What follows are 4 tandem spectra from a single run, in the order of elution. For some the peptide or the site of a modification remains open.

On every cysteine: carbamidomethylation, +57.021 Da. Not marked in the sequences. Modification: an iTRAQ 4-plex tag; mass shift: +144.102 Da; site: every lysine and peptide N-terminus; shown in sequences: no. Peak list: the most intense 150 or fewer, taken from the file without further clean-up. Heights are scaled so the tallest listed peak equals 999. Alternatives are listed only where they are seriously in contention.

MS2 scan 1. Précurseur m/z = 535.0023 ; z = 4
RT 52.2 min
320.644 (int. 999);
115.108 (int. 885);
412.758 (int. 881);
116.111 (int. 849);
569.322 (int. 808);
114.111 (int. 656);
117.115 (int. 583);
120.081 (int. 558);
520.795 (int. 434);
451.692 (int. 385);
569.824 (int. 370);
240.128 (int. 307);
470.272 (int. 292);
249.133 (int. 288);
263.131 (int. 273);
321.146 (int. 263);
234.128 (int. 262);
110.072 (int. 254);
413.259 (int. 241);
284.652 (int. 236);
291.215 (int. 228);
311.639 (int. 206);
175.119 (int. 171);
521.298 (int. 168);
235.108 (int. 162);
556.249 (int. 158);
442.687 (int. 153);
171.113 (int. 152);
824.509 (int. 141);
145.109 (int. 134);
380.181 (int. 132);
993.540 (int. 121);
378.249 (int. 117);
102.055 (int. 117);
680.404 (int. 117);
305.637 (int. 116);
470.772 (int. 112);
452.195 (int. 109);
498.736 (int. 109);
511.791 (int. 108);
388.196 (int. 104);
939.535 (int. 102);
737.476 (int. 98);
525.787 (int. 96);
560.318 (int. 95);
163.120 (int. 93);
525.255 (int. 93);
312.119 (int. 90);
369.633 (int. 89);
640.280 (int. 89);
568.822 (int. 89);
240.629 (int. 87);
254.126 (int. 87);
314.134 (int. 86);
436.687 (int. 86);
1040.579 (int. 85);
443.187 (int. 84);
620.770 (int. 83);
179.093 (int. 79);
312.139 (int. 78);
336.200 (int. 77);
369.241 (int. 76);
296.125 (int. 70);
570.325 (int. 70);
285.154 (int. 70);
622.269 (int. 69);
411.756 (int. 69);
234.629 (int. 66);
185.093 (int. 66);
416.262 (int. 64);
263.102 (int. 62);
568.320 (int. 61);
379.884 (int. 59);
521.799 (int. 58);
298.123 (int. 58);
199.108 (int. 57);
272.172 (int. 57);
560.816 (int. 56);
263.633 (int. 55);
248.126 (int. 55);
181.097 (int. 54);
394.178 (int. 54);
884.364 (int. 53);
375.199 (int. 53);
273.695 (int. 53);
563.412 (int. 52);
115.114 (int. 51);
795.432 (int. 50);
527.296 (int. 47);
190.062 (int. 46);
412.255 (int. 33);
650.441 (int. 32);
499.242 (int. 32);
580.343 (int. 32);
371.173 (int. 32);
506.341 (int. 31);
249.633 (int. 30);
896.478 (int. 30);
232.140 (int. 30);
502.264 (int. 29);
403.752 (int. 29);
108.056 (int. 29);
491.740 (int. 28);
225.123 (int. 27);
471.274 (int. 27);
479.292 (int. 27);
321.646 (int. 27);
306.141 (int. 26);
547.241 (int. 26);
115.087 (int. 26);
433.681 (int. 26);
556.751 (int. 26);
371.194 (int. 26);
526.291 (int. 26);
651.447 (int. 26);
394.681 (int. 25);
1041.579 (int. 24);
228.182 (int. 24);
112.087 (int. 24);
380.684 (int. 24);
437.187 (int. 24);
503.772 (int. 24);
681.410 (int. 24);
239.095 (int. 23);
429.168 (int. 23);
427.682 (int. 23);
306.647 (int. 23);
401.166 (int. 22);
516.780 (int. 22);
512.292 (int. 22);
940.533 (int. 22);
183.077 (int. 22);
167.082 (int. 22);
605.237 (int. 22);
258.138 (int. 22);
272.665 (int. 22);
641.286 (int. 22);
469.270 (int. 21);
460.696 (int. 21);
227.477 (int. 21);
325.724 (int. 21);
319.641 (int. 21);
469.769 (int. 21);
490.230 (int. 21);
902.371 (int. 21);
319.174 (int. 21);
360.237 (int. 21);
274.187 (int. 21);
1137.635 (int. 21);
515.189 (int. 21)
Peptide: SS[Phospho]SHDFDPTDSSSKK - 50% / SSS[Phospho]HDFDPTDSSSKK - 35% / S[Phospho]SSHDFDPTDSSSKK - 15%
Species: Mus musculus | Measured neutral mass: 2135.980 Da
Interpreted peaks for the first candidate:
m/z 291.215: y1
m/z 563.412: y2
m/z 650.441: y3
m/z 325.724: y3++
m/z 737.476: y4
m/z 369.241: y4++
m/z 824.509: y5
m/z 412.758: y5++
m/z 939.535: y6
m/z 470.272: y6++
m/z 1040.579: y7
m/z 520.795: y7++
m/z 1137.635: y8
m/z 569.322: y8++
m/z 379.884: y8+++
m/z 232.140: b1
m/z 312.119: b4++
m/z 369.633: b5++
m/z 274.187: y1-NH3
m/z 273.695: y2-NH3++
m/z 360.237: y4-H2O++
m/z 403.752: y5-H2O++
m/z 511.791: y7-H2O++
m/z 560.318: y8-H2O++
m/z 388.196: b3-H3PO4
m/z 525.255: b4-H3PO4
m/z 263.131: b4-H3PO4++
m/z 640.280: b5-H3PO4
m/z 320.644: b5-H3PO4++
m/z 394.178: b6-H3PO4++
m/z 902.371: b7-H3PO4
m/z 451.692: b7-H3PO4++
m/z 171.113: internal PT-CO
m/z 181.097: internal PT-H2O
m/z 199.108: internal PT
m/z 235.108: internal DF-CO
m/z 263.102: internal DF
m/z 296.125: internal DPT-H2O
m/z 314.134: internal DPT
m/z 401.166: internal PTDS
m/z 515.189: internal HDFD
m/z 110.072: imm H
m/z 120.081: imm F
m/z 145.109: intact tag
m/z 114.111: tag reporter
m/z 115.108: tag reporter
m/z 115.114: tag reporter
m/z 116.111: tag reporter
m/z 117.115: tag reporter
m/z 263.633: b4-H3PO4++ isotope
m/z 321.146: b5-H3PO4++ isotope
m/z 321.646: b5-H3PO4++ 2nd isotope
m/z 394.681: b6-H3PO4++ isotope
m/z 413.259: y5++ isotope
m/z 452.195: b7-H3PO4++ isotope
m/z 470.772: y6++ isotope
m/z 471.274: y6++ 2nd isotope
m/z 512.292: y7-H2O++ isotope
m/z 521.298: y7++ isotope
m/z 521.799: y7++ 2nd isotope
m/z 560.816: y8-H2O++ isotope
m/z 569.824: y8++ isotope
m/z 570.325: y8++ 2nd isotope
m/z 641.286: b5-H3PO4 isotope
m/z 651.447: y3 isotope
m/z 940.533: y6 isotope
m/z 1041.579: y7 isotope

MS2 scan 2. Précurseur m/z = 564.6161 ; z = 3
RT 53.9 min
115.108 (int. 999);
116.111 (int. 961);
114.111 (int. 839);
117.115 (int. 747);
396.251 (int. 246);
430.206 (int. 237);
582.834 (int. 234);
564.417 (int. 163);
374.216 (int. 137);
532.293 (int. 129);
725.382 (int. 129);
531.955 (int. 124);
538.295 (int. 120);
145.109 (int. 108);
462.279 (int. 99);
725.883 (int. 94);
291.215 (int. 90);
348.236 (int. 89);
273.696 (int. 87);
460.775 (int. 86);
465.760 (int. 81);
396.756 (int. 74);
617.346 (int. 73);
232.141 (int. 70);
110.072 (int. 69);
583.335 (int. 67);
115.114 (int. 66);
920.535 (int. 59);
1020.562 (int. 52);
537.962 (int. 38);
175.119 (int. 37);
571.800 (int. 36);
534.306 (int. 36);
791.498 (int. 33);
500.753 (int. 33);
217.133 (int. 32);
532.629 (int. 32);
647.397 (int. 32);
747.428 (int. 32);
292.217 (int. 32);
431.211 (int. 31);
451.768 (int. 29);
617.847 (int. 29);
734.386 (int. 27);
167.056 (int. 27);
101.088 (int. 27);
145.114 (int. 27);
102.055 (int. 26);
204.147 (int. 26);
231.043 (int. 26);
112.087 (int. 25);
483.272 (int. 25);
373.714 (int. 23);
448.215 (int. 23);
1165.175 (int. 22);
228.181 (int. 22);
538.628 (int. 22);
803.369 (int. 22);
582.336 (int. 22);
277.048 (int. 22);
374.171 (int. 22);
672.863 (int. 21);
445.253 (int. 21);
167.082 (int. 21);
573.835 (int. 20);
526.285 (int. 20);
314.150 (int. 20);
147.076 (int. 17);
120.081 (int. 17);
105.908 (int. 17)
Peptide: SES[Phospho]PFEGKNGK - 99%
Formula: C62[13C]9H115N17[15N]3O25P | Calculated monoisotopic mass: 1690.8293 Da | Precursor error: -1.7 ppm | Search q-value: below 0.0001 | Species: Mus musculus | Measured neutral mass: 1690.826 Da | Stretches of unproven order: E2-S3, G7-K8
Interpreted peaks:
m/z 291.215: y1
m/z 348.236: y2
m/z 462.279: y3
m/z 791.498: y5
m/z 396.251: y5++
m/z 920.535: y6
m/z 460.775: y6++
m/z 534.306: y7++
m/z 582.834: y8++
m/z 232.141: b1
m/z 445.253: y3-NH3
m/z 451.768: y6-H2O++
m/z 573.835: y8-H2O++
m/z 617.346: y9-H3PO4++
m/z 430.206: b3-H3PO4
m/z 803.369: b6-H3PO4
m/z 204.147: a1
m/z 531.955: precursor-H3PO4+++
m/z 374.171: internal PFE
m/z 102.055: imm E
m/z 120.081: imm F
m/z 145.109: intact tag
m/z 114.111: tag reporter
m/z 115.108: tag reporter
m/z 115.114: tag reporter
m/z 116.111: tag reporter
m/z 117.115: tag reporter
m/z 292.217: y1 isotope
m/z 396.756: y5++ isotope
m/z 431.211: b3-H3PO4 isotope
m/z 532.293: precursor-H3PO4+++ isotope
m/z 532.629: precursor-H3PO4+++ 2nd isotope
m/z 583.335: y8++ isotope
m/z 617.847: y9-H3PO4++ isotope

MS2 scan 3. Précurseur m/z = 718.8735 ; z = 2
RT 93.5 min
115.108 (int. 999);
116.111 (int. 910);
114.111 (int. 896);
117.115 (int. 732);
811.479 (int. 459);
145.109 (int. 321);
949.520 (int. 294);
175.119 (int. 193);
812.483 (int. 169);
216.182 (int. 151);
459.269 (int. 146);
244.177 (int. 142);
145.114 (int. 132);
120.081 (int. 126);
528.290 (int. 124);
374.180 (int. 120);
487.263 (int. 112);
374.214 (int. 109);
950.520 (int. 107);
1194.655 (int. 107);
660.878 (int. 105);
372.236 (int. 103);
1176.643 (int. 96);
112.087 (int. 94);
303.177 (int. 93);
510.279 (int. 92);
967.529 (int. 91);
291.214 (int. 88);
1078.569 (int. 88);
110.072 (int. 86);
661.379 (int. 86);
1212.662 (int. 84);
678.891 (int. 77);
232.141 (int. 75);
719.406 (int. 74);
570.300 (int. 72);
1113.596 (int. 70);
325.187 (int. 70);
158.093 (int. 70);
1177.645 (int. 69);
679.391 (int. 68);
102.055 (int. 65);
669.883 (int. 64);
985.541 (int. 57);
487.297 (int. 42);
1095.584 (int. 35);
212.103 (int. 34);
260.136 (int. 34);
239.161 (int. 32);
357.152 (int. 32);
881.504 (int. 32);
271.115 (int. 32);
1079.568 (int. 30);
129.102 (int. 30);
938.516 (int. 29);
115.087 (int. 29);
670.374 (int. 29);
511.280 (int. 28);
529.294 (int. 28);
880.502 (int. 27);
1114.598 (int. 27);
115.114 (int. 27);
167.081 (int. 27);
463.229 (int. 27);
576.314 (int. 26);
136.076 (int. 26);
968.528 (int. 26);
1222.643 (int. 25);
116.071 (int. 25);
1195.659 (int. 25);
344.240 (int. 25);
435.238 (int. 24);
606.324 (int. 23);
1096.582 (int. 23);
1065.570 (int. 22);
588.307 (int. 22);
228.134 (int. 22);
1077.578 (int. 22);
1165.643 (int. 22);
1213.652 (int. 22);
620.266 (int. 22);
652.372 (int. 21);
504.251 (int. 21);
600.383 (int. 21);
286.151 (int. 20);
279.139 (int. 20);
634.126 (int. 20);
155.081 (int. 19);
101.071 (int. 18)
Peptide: VQSS[Phospho]PNLLAAGR - 99%
Formula: C55[13C]3H102N18[15N]O21P | Calculated monoisotopic mass: 1435.7306 Da | Precursor error: +1.3 ppm | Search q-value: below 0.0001 | Species: Mus musculus | Measured neutral mass: 1435.732 Da | Stretches of unproven order: P5-N6
Interpreted peaks:
m/z 175.119: y1
m/z 232.141: y2
m/z 303.177: y3
m/z 374.214: y4
m/z 487.297: y5
m/z 600.383: y6
m/z 811.479: y8
m/z 244.177: b1
m/z 372.236: b2
m/z 459.269: b3
m/z 158.093: y1-NH3
m/z 286.151: y3-NH3
m/z 880.502: y9-H3PO4
m/z 967.529: y10-H3PO4
m/z 1095.584: y11-H3PO4
m/z 528.290: b4-H3PO4
m/z 216.182: a1
m/z 344.240: a2
m/z 669.883: precursor-H3PO4++
m/z 325.187: internal PNL
m/z 101.071: imm Q
m/z 112.087: imm R-NH3
m/z 145.109: intact tag
m/z 114.111: tag reporter
m/z 115.108: tag reporter
m/z 115.114: tag reporter
m/z 116.111: tag reporter
m/z 117.115: tag reporter
m/z 529.294: b4-H3PO4 isotope
m/z 812.483: y8 isotope
m/z 968.528: y10-H3PO4 isotope
m/z 1096.582: y11-H3PO4 isotope

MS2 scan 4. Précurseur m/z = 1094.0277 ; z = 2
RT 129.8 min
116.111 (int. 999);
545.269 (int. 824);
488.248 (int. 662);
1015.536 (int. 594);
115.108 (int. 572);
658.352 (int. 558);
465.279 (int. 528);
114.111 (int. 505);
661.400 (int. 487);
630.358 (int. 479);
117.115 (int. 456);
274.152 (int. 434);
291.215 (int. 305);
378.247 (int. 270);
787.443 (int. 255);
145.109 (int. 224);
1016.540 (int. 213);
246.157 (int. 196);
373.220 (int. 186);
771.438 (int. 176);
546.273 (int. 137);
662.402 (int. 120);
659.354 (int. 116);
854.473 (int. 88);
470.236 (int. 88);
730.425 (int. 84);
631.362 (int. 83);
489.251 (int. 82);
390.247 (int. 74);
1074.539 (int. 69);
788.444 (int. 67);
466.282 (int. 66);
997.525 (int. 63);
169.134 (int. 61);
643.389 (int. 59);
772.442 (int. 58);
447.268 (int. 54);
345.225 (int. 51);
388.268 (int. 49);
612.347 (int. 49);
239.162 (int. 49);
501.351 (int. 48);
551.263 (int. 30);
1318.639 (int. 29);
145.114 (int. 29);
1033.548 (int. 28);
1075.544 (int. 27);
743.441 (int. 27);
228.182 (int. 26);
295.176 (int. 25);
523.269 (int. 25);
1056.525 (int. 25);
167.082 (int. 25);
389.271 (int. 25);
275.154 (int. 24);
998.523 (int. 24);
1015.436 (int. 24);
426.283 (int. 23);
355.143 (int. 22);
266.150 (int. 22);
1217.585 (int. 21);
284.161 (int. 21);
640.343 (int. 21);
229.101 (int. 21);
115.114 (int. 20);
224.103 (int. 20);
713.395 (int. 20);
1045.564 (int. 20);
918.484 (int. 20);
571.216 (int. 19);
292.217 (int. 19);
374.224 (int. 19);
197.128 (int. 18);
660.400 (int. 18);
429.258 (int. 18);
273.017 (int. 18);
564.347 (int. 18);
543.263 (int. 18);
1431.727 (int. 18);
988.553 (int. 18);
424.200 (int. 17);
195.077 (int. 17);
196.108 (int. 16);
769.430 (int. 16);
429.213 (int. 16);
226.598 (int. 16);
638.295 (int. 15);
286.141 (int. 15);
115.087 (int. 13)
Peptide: EVDGLLTSDPMGS[Phospho]PVSSK - 99%
Formula: C84[13C]6H152N21[15N]2O35PS | Calculated monoisotopic mass: 2186.0422 Da | Precursor error: -0.6 ppm | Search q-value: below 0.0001 | Species: Mus musculus | Measured neutral mass: 2186.041 Da | Stretches of unproven order: T7-D9, P10-S13
Interpreted peaks:
m/z 291.215: y1
m/z 378.247: y2
m/z 465.279: y3
m/z 564.347: y4
m/z 661.400: y5
m/z 274.152: b1
m/z 373.220: b2
m/z 488.248: b3
m/z 545.269: b4
m/z 658.352: b5
m/z 771.438: b6
m/z 1074.539: b9
m/z 447.268: y3-H2O
m/z 643.389: y5-H2O
m/z 730.425: y6-H3PO4
m/z 787.443: y7-H3PO4
m/z 918.484: y8-H3PO4
m/z 1015.536: y9-H3PO4
m/z 1217.585: y11-H3PO4
m/z 1318.639: y12-H3PO4
m/z 1431.727: y13-H3PO4
m/z 470.236: b3-H2O
m/z 640.343: b5-H2O
m/z 854.473: b7-H2O
m/z 1056.525: b9-H2O
m/z 246.157: a1
m/z 345.225: a2
m/z 630.358: a5
m/z 743.441: a6
m/z 169.134: internal PV-CO
m/z 197.128: internal PV
m/z 229.101: internal PM
m/z 266.150: internal PVS-H2O
m/z 284.161: internal PVS
m/z 286.141: internal DGL
m/z 145.109: intact tag
m/z 114.111: tag reporter
m/z 115.108: tag reporter
m/z 115.114: tag reporter
m/z 116.111: tag reporter
m/z 117.115: tag reporter
m/z 275.154: b1 isotope
m/z 292.217: y1 isotope
m/z 374.224: b2 isotope
m/z 466.282: y3 isotope
m/z 489.251: b3 isotope
m/z 546.273: b4 isotope
m/z 631.362: a5 isotope
m/z 659.354: b5 isotope
m/z 662.402: y5 isotope
m/z 772.442: b6 isotope
m/z 788.444: y7-H3PO4 isotope
m/z 1016.540: y9-H3PO4 isotope
m/z 1075.544: b9 isotope

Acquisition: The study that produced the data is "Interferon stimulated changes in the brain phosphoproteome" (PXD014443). The sample was sourced from Mus musculus. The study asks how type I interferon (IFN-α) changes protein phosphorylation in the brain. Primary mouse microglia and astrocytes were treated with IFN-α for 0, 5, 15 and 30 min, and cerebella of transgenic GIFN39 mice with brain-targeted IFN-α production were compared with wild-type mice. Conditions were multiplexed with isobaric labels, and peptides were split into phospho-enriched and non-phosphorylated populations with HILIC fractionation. Experimental condition: material: primary astrocytes; extract: singly phosphorylated peptides; fraction: 2. Enzyme: trypsin. Mass spectrometer: Q Exactive.